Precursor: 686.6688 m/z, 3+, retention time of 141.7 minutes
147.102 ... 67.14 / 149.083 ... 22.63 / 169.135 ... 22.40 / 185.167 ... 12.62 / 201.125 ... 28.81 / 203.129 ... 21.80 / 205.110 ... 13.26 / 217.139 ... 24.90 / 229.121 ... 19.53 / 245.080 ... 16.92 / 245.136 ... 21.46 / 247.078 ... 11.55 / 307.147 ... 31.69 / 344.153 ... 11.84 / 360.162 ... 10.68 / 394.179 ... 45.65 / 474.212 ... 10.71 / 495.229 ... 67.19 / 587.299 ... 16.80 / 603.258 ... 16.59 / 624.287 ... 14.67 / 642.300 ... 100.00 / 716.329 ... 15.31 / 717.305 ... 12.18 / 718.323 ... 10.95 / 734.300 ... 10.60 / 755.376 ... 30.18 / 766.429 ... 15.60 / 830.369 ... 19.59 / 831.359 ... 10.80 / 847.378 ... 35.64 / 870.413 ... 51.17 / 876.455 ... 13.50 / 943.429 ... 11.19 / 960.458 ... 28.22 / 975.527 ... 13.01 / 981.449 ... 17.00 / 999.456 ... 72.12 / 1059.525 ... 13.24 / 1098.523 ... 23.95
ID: LMLNDMELVEDIFTSC[Carbamidomethyl]K
Match confidence: very strong, 99%
Modified residues: carbamidomethylation on C16; Calculated monoisotopic mass: 2056.9519 Da; Precursor mass error: +15.8 ppm; Protein match: 26S proteasome non-ATPase regulatory subunit 2 (PSMD2, Q13200); Protein positions: 270-286; Species: Homo sapiens; Measured neutral mass: 2056.985 Da; Order not shown by the fragments: L1-M2, L3-D5, C16-K17
Peak assignments:
147.102 ... 67.14 = unknown / 149.083 ... 22.63 = unknown / 169.135 ... 22.40 = unknown / 185.167 ... 12.62 = unknown / 201.125 ... 28.81 = internal VE-28 / 203.129 ... 21.80 = unknown / 205.110 ... 13.26 = unknown / 217.139 ... 24.90 = a(2) / 229.121 ... 19.53 = internal VE / 245.080 ... 16.92 = internal ED / 245.136 ... 21.46 = b(2) / 247.078 ... 11.55 = internal DM / 307.147 ... 31.69 = y(2) / 344.153 ... 11.84 = unknown / 360.162 ... 10.68 = unknown / 394.179 ... 45.65 = y(3) / 474.212 ... 10.71 = unknown / 495.229 ... 67.19 = y(4) / 587.299 ... 16.80 = b(5) / 603.258 ... 16.59 = unknown / 624.287 ... 14.67 = y(5)-18 / 642.300 ... 100.00 = y(5) / 716.329 ... 15.31 = unknown / 717.305 ... 12.18 = unknown / 718.323 ... 10.95 = b(6) / 734.300 ... 10.60 = unknown / 755.376 ... 30.18 = y(6) / 766.429 ... 15.60 = unknown / 830.369 ... 19.59 = unknown / 831.359 ... 10.80 = unknown / 847.378 ... 35.64 = b(7) / 870.413 ... 51.17 = y(7) / 876.455 ... 13.50 = unknown / 943.429 ... 11.19 = b(8)-17 / 960.458 ... 28.22 = b(8) / 975.527 ... 13.01 = unknown / 981.449 ... 17.00 = y(8)-18 / 999.456 ... 72.12 = y(8) / 1059.525 ... 13.24 = b(9) / 1098.523 ... 23.95 = y(9)

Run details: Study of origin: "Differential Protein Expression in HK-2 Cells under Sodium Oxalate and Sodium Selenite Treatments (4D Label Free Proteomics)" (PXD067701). The sample is from Homo sapiens. Experimental condition: strain: HK-2; material: cells; treatment: sodium oxalate. Enzyme used for proteolysis: trypsin. The instrument was Q Exactive, and the fragmentation method was HCD.